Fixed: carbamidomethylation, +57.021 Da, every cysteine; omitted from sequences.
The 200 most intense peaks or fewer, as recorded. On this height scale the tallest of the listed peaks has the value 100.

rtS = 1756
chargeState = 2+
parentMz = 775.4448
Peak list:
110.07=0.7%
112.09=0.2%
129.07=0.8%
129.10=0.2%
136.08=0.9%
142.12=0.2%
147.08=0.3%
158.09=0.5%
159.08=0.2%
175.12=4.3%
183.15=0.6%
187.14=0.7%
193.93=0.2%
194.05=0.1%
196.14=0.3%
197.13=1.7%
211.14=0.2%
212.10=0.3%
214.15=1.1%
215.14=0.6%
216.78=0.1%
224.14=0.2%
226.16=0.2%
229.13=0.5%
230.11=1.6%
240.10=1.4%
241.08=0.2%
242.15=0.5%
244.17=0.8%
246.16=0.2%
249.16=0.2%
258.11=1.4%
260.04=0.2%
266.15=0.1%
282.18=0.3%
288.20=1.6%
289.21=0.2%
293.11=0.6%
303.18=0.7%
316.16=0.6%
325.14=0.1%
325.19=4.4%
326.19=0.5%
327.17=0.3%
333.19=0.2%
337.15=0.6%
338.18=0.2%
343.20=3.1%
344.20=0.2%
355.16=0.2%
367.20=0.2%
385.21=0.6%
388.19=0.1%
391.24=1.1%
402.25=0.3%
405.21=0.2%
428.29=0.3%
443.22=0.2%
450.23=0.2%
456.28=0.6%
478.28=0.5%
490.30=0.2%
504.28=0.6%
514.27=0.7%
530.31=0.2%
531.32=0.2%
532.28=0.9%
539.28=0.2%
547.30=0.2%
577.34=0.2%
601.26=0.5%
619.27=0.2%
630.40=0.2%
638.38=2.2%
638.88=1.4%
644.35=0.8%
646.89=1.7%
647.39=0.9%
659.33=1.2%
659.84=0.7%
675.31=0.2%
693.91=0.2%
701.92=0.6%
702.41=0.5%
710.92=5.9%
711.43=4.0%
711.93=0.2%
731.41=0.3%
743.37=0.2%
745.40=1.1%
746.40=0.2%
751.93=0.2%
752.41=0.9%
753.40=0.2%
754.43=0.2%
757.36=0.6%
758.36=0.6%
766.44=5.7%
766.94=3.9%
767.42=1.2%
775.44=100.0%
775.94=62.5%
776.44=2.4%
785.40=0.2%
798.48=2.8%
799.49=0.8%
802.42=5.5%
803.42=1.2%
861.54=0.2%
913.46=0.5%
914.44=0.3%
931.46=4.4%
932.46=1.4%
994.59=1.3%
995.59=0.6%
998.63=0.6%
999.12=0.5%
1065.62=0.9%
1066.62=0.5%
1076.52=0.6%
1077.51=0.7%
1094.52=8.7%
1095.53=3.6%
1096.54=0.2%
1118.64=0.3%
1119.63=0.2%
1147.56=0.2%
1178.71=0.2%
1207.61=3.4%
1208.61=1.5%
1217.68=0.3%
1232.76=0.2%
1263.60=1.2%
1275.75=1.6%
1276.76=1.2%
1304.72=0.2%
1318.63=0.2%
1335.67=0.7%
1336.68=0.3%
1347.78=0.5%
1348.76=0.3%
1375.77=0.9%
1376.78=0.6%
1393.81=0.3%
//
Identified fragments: y(1) +R 175.12 | y(2) +A 246.16 | y(3) +S 333.19 | y(5) +VV 531.32 | y(6) +V 630.40 | y(8) +PA 798.48 | y(13)^2 646.89 | y(14)^2 +Q 710.92 | b(2) +EQ 258.11 | b(3) +P 355.16 | b(5) +LA 539.28 | b(7) +GR 752.41 | b(11) 1118.64 | b(12) +V 1217.68 | b(13) +S 1304.72 | b(14) +A 1375.77 | y(1)-17 158.09 | y(2)-17 229.13 | y(3)-17 316.16 | y(8)-17^2 391.24 | y(10)-17 994.59 | y(11)-17 1065.62 | y(12)-17 1178.71 | y(13)-17 1275.75 | y(13)-17^2 638.38 | y(14)-18^2 701.92 | b(2)-18 240.10 | b(2)-17 241.08 | b(3)-18 337.15 | b(4)-18 450.23 | b(13)-17^2 644.35 | a(2) 230.11 | a(3) 327.17 | a(14) 1347.78 | p-18^2 766.44 | p^2 775.44 | int. LAG 242.15 | int. PLA 282.18 | imm(R-17) 112.09 | y(13)-17^2 M+1 638.88 | y(13)^2 M+1 647.39 | y(14)-18^2 M+1 702.41 | y(14)^2 M+1 711.43 | y(14)^2 M+2 711.93 | b(7) M+1 753.40 | p-18^2 M+1 766.94 | p^2 M+1 775.94 | p^2 M+2 776.44 | y(8) M+1 799.49 | y(10)-17 M+1 995.59 | y(11)-17 M+1 1066.62 | y(13)-17 M+1 1276.76 | b(14) M+1 1376.78
Assignment: EQPLAGRPAVVVSAR
Confidence: confident, 99%
Alternative assignments: none in contention
Modifications: none
Calculated mass: 1548.8736 Da
Precursor mass error: +0.9 ppm
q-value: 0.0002
Species: Frankia alni
Observed mass: 1548.875 Da
Order not fixed by the main ion series: L4-A5, G6-R7, P8-A9
Another precursor seems to contribute: ITQIYEGTNQVQR [z=2] - b(2) 215.14 | y(2) 303.18 | b(3) 343.20 | y(3) 402.25 | b(4) 456.28 | y(4) 530.31 | y(6) 745.40 | y(7) 802.42 | y(8) 931.46 | y(9) 1094.52 | y(10) 1207.61 | y(11) 1335.67

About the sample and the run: This sample is of Frankia alni ACN14a origin. Experimental condition: strain: ACN14a. Enzyme: trypsin. Instrument: Q Exactive.